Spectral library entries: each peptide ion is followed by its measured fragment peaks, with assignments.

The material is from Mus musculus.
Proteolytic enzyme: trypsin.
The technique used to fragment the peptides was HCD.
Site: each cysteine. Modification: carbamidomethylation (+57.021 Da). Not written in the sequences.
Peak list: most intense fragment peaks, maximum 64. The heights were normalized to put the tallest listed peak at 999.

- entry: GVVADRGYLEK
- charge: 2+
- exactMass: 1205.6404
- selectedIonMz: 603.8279
102.055(74) Imm-E
129.102(999) a2
130.086(343) y1-NH3
131.847(53)
132.192(41)
134.985(93)
134.990(49)
136.076(57) Imm-Y
146.908(40)
147.108(46)
147.113(386) y1
147.197(46)
157.019(43)
157.097(223) b2
202.729(41)
211.144(69)
221.078(41)
240.134(54)
256.167(52) b3
258.145(228) y2-H2O
260.060(49)
276.156(51) y2
293.617(50)
334.363(41)
382.672(43)
466.955(56)
471.696(45)
478.358(46)
525.782(55) y9++
592.254(49)
675.476(47)
747.414(56) y6-H2O
775.408(82)
790.420(65) a8
818.417(68) b8
880.446(86) y7
903.503(277) a9
931.495(93) b9
951.484(186) y8
1032.544(94) y9-H2O
1050.550(209) y9
1060.537(81) b10
END
How sure: confident

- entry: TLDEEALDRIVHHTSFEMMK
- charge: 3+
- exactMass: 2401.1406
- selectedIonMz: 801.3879
101.071(50)
104.053(85) Imm-M
110.072(269) Imm-H
110.075(29)
120.081(28) Imm-F
129.103(163) y1-H2O
129.291(21)
130.087(155) y1-NH3
135.482(28)
135.488(30)
136.076(37)
143.118(81)
147.113(232) y1
148.213(23)
178.718(23)
187.144(999) a2
195.087(22)
215.139(161) b2
221.137(19)
235.119(48)
244.094(26)
245.077(84) internal DE
255.097(20)
278.154(95) y2
298.626(26)
330.166(50) b3
355.178(27)
371.607(19)
407.157(28)
409.194(29) y3
415.829(21)
485.604(22)
494.184(25)
496.721(34) y8-H2O++
505.725(29) y8++
538.236(25) y4
575.790(28)
577.808(24)
600.351(42)
618.536(21)
685.301(35) y5
746.005(26)
748.421(32)
754.853(23)
765.395(24) b13++
772.335(81) y6
833.901(33)
850.420(27) b15-H2O++
873.377(87) y7
890.416(85)
907.956(44) y15++
926.490(29)
981.525(50)
982.533(139)
997.486(142) b17++
1010.439(94) y8
1094.509(89) y18++
1178.581(48)
1255.652(30) b11
1392.705(49) b12
1542.531(27)
2430.006(27)
END
How sure: confident

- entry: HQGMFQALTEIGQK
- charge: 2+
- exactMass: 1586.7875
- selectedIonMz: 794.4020
101.072(63) Imm-Q
110.072(999) Imm-H
120.081(161) Imm-F
129.103(392) y1-H2O
130.087(153) y1-NH3
135.040(61)
135.045(55)
138.066(38)
147.113(310) y1
155.093(449)
173.092(38)
173.130(36)
186.087(169) internal QG
196.863(39)
201.087(143)
215.139(37) internal LT
216.367(36)
221.104(42)
242.113(38)
243.024(37)
243.134(37) internal EI
248.114(164) b2-H2O
249.099(314) b2-NH3
257.161(58) y2-H2O
258.145(68) y2-NH3
266.125(434) b2
275.171(48) y2
276.134(61) internal FQ
299.170(41) internal IGQ
305.136(58) b3-H2O
313.187(125) internal QAL
315.166(58) y3-NH3
323.147(54) b3
332.194(340) y3
344.181(40) internal LTE
426.190(47) a4
445.277(175) y4
454.188(68) b4
490.227(39)
535.232(42)
574.320(69) y5
575.228(48)
588.196(37)
601.253(125) b5
618.280(37)
646.269(45)
675.369(74) y6
729.314(74) b6
761.608(37)
776.880(44)
800.350(142) b7
859.487(113) y8
913.433(124) b8
946.364(36)
1122.818(42)
1143.524(42) b10
1193.752(36)
1209.688(38)
1256.612(39) b11
1267.132(37)
1288.641(40)
1298.444(36)
1322.675(41) y12
1326.372(46)
END
How sure: confident

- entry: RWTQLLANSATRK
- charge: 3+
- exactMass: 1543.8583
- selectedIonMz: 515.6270
110.071(71)
112.087(69) Imm-R-NH3
112.837(56)
123.453(57)
125.457(55)
129.066(76)
129.102(252) y1-H2O
130.086(129) y1-NH3
134.949(57)
134.954(68)
134.958(55)
136.075(73)
167.397(59)
172.422(59)
207.398(57)
343.189(64) b2
404.260(63) y3
434.235(85)
444.235(61) b3
461.263(112)
475.297(68) y4
480.694(77)
529.710(58)
562.331(126) y5
572.294(999) b4
588.927(65)
619.315(218)
657.383(539) a5
659.346(112) y6-NH3
676.373(375) y6
685.378(657) b5
702.495(60)
709.184(57)
730.384(78) y7-NH3
747.411(537) y7
770.471(157) a6
798.460(105) b6
860.495(113) y8
915.018(72)
END
How sure: confident

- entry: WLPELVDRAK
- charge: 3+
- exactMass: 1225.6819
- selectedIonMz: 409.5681
102.328(186)
113.339(174)
128.384(195)
130.065(757)
134.884(403)
159.092(972) Imm-W
170.060(649)
187.086(415)
199.108(999)
200.144(405)
227.103(656)
229.446(205)
239.642(161)
255.150(751)
259.194(191)
272.176(662) a2
333.790(186)
339.229(176)
350.660(189)
374.252(270) y3
429.961(184)
455.263(195) y8-H2O++
489.277(279) y4
588.347(419) y5
629.820(203)
701.429(969) y6
703.692(246)
830.475(235) y7
855.450(183)
956.926(183)
962.155(161)
962.263(219)
965.331(208)
990.076(243)
END
How sure: confident

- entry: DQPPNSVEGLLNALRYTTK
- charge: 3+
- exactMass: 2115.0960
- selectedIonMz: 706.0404
101.071(97) Imm-Q
102.056(182) Imm-E
110.072(174)
120.081(251)
126.055(132)
127.087(106)
129.066(132)
129.103(436) y1-H2O
130.086(440) y1-NH3
133.043(96)
133.061(999)
136.076(313) Imm-Y
147.113(498) y1
155.082(138)
169.134(629)
183.149(485)
185.165(120)
187.072(96)
197.129(266)
209.056(152)
210.040(92)
211.144(373)
212.103(226)
213.160(92)
216.098(131) a2
226.082(174) b2-H2O
227.067(275) b2-NH3
244.093(615) b2
248.161(138) y2
254.150(157)
299.135(190) internal PNS
309.156(152) internal PPN
396.188(114) internal PPNS
477.244(112)
512.794(129)
513.297(150)
624.299(114) internal PPNSVE
625.011(385) y17+++
634.309(108)
681.318(133)
689.885(150) y12++
699.417(206)
781.461(115) y6
794.407(175) b15-NH3++
814.442(162)
838.446(166)
839.959(95) y15++
840.459(156) y15++ 13C
852.495(186) y7
872.967(140)
888.488(237) y16++
888.987(305) y16++ 13C
899.979(118)
903.818(97)
928.515(157)
937.014(577) y17++
966.539(319) y8
1024.582(214)
1025.580(236)
1079.621(192) y9
1211.639(91)
1212.651(105)
1249.729(173) y11
1378.764(170) y12
END
How sure: confident